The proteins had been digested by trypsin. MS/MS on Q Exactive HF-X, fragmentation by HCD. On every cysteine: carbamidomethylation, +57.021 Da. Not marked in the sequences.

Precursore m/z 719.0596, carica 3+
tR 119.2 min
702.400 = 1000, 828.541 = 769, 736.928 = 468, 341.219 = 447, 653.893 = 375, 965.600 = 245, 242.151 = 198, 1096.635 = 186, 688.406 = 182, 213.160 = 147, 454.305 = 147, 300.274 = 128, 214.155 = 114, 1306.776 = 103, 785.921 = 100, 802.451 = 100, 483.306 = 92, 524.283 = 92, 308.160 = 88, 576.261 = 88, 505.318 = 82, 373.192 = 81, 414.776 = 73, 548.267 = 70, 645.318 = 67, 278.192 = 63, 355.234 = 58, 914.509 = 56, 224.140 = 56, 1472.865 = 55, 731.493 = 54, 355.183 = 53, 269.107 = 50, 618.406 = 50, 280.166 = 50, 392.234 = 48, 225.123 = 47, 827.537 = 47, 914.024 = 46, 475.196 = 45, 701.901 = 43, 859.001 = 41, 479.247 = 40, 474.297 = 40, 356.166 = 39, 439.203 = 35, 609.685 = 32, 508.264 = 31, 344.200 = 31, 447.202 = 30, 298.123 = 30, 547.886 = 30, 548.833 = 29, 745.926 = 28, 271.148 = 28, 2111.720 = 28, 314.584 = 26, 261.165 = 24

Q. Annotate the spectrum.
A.
mz,ion
278.192,y2
392.234,y3
505.318,y4
618.406,y5
731.493,y6
828.541,y7
414.776,y7++
965.600,y8
483.306,y8++
1096.635,y9
548.833,y9++
1306.776,y11
653.893,y11++
785.921,y13++
213.160,b2
341.219,b3
454.305,b4
261.165,y2-NH3
688.406,y12-H3PO4++
1472.865,y13-H3PO4
736.928,y13-H3PO4++
802.451,y14-H3PO4++
859.001,y15-H3PO4++
214.155,int IQ-CO
242.151,int IQ
269.107,int MH
355.234,int IQL
373.192,int QLM
475.196,int PS[+79.9663]PI
479.247,int PIMH

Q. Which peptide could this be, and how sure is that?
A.
#1 VIQLMPS[+79.9663]PIMHPLILNPR[+6.0201] - 0.99

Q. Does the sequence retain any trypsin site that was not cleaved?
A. Count: 0.

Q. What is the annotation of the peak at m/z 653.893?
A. m/z: 653.893 | Ion: y11++ | Description: the last 11 residues (PIMHPLILNPR), charge 2+